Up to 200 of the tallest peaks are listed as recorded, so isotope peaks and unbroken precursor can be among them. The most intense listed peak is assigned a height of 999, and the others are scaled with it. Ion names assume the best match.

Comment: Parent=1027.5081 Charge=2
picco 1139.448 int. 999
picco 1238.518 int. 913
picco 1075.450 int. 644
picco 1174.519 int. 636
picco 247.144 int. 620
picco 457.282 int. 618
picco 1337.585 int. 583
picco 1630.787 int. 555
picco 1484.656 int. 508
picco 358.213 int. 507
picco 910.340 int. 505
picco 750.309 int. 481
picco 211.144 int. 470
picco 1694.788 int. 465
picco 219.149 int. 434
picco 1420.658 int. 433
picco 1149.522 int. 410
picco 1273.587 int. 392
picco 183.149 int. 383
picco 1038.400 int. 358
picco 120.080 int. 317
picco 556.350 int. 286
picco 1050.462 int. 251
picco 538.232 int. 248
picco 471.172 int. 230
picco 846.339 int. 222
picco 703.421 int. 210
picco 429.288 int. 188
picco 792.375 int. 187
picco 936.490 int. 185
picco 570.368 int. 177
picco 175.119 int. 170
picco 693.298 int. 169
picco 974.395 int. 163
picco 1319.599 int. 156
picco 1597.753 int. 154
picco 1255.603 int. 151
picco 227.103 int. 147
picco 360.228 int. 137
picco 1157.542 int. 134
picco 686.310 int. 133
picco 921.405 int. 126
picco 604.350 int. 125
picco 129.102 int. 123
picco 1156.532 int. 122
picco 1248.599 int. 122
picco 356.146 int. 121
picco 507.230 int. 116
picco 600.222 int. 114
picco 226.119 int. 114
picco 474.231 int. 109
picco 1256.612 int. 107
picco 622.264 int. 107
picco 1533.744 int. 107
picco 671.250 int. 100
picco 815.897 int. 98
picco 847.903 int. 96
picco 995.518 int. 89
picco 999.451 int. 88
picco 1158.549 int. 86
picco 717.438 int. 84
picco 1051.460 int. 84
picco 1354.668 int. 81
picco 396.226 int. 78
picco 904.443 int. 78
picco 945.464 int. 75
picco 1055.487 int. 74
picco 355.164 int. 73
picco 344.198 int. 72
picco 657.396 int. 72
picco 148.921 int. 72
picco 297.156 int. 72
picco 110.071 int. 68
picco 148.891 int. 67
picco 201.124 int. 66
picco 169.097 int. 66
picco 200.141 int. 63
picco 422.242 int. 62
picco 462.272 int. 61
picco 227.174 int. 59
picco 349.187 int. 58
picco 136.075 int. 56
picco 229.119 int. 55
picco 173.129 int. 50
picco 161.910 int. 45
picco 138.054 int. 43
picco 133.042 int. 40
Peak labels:
120.08	F immonium
133.04	C(cam) immonium
173.13	VT-CO internal
175.12	y(1)
183.15	LP-CO internal
201.12	VT internal
211.14	LP internal
219.15	a(2)
247.14	b(2)
358.21	PIF internal
360.23	b(3)
429.29	a(4)
457.28	b(4)
474.23	y(4)-CH4SO
538.23	y(4)
556.35	PIFVV internal
570.37	b(5)
657.40	PIFVVT internal
686.31	y(6)-CH4SO
717.44	b(6)
750.31	y(6)
815.90	y(14)-CH4SO 2+
846.34	y(7)-CH4SO
847.90	y(14) 2+
904.44	y(15) 2+
910.34	y(7)
945.46	y(16)-NH3 2+
995.52	parent-CH4SO 2+
1038.40	y(8)
1075.45	y(9)-CH4SO
1139.45	y(9)
1174.52	y(10)-CH4SO
1238.52	y(10)
1273.59	y(11)-CH4SO
1337.59	y(11)
1420.66	y(12)-CH4SO
1484.66	y(12)
1533.74	y(13)-CH4SO
1597.75	y(13)
1630.79	y(14)-CH4SO
1694.79	y(14)
Best hit: FVLPIFVVTQC[Carbamidomethyl]PDSM[Oxidation]ER
Match confidence: 99%
Modified residues: carbamidomethylation on C11 and oxidation on M15 | Monoisotopic mass: 2053.0013 Da | Backbone bonds with an ion: 12 of 16 | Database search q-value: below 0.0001 | Protein match: Transmembrane protein (TGME49_212300, S8G5E3) | Organism: Toxoplasma gondii | Order not fixed by the main ion series: F1-V2, P12-D13, S14-E16

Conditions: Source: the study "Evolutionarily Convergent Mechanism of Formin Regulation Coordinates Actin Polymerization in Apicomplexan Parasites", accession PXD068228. The sample comes from Toxoplasma gondii ME49. The sample: strain: ME49; extract: in-gel tryptic digest. Peptides were produced with trypsin as the protease. Acquisition was done on Orbitrap Eclipse.